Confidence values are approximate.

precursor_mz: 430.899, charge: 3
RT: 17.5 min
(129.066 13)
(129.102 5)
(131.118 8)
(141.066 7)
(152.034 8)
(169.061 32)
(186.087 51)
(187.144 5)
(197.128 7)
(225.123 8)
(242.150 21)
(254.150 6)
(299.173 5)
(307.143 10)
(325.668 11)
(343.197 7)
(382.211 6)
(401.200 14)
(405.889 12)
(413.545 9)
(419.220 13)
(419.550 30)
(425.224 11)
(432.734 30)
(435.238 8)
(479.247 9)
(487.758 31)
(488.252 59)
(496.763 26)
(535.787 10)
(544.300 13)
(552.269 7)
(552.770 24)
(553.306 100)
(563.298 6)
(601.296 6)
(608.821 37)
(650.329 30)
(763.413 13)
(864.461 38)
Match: GQLQTLSQKC[Carbamidomethyl]K
ID confidence: 99%
Not ruled out: none
Mods: carbamidomethylation on C10; Measured neutral mass: 1289.675 Da
Ion assignments:
- y1-H2O, 129.102
- b2-NH3, 169.061
- b2, 186.087
- internal QL, 242.150
- b3, 299.173
- y2, 307.143
- y5^2, 325.668
- internal LQT, 343.197
- y6^2, 382.211
- prec-NH3^3, 425.224
- y7^2, 432.734
- y3, 435.238
- y8-H2O^2, 487.758
- y8-NH3^2, 488.252
- y8^2, 496.763
- y9-H2O^2, 544.300
- y9^2, 553.306
- y4, 563.298
- y10-NH3^2, 608.821
- y5, 650.329
- y6, 763.413
- y7, 864.461

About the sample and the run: Sample details: run type: standard. Fragmentation technique: HCD. The peptides are synthetic standards.